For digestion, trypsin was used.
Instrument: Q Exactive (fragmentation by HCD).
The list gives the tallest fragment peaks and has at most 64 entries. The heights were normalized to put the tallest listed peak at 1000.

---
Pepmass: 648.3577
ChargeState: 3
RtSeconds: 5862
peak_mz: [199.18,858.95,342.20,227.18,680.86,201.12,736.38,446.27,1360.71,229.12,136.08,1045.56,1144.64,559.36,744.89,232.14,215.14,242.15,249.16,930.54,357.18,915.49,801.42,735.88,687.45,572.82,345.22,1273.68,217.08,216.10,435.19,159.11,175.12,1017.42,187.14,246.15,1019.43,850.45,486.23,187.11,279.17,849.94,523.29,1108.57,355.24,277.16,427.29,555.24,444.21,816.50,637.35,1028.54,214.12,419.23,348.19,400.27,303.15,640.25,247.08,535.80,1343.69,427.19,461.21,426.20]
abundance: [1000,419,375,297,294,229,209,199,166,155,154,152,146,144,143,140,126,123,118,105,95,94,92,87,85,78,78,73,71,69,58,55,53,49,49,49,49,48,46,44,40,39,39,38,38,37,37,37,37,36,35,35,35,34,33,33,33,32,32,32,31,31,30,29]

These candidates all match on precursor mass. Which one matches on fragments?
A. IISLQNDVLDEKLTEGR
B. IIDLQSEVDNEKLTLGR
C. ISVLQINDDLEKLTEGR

IIDLQSEVDNEKLTLGR (B).

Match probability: 99%
Identified fragments: y1+ at 175.12 | y2+ at 232.14 | y3+ at 345.22 | y4+ at 446.27 | y5+ at 559.36 | y6+ at 687.45 | y7+ at 816.50 | y8+ at 930.54 | y9+ at 1045.56 | y9++ at 523.29 | y10+ at 1144.64 | y10++ at 572.82 | y11+ at 1273.68 | y11++ at 637.35 | y12+ at 1360.71 | y12++ at 680.86 | y13++ at 744.89 | y14++ at 801.42 | y15++ at 858.95 | y16++ at 915.49 | b2+ at 227.18 | b3+ at 342.20 | y9-NH3+ at 1028.54 | y12-NH3+ at 1343.69 | y13-H2O++ at 735.88 | y13-NH3++ at 736.38 | y15-H2O++ at 849.94 | a2+ at 199.18 | int LT-CO at 187.14 | int ID-CO at 201.12 | int LT at 215.14 | int QS at 216.10 | int SE at 217.08 | int ID at 229.12 | int LQ at 242.15 | int DLQ at 357.18 | int DLQS at 444.21 | y15-H2O++ 13C at 850.45